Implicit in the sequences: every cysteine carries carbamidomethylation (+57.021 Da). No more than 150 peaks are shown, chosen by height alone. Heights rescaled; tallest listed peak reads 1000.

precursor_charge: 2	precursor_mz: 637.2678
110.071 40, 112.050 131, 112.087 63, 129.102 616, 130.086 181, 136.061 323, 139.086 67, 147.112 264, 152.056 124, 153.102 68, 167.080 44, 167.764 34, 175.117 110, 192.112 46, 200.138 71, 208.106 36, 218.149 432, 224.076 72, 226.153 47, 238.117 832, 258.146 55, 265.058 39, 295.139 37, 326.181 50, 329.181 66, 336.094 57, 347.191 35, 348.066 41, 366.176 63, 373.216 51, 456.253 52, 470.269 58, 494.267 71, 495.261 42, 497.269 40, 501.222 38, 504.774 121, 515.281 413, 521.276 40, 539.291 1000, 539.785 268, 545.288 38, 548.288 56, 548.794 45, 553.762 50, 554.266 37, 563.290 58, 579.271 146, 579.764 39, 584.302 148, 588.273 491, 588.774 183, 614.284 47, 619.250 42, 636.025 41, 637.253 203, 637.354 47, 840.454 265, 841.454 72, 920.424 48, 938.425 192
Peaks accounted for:
- 147.112: y1 +K
- 218.149: y2 +A
- 347.191: y3 +E
- 515.281: y5 +PA
- 938.425: y9
- 553.762: y11^2 +PA
- 265.058: b2 +S[Phospho]P
- 336.094: b3 +A
- 129.102: y1-18
- 130.086: y1-17
- 200.138: y2-18
- 329.181: y3-18
- 497.269: y5-18
- 584.302: y6-98
- 840.454: y9-98
- 920.424: y9-18
- 456.253: y10-98^2
- 504.774: y11-98^2
- 167.080: b2-98
- 238.117: b3-98
- 295.139: b4-98
- 366.176: b5-98
- 494.267: b6-98
- 588.273: precursor-98^2
- 554.266: y11^2 isotope
- 588.774: precursor-98^2 isotope
- 841.454: y9-98 isotope
Assignment: S[Phospho]PAGAKS[Phospho]PAEAK
Match confidence: 0.99
Other candidates: nothing close
Backbone bonds with an ion: 7 of 11
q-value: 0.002
Protein: Neurofilament heavy polypeptide (Nefh, P16884)
Position in protein: 696-707
Organism: Rattus norvegicus

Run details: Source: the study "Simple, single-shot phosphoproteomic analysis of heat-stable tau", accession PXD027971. The study covers Macaca mulatta and Rattus norvegicus. Digestion was done with trypsin. These spectra were measured on Q Exactive.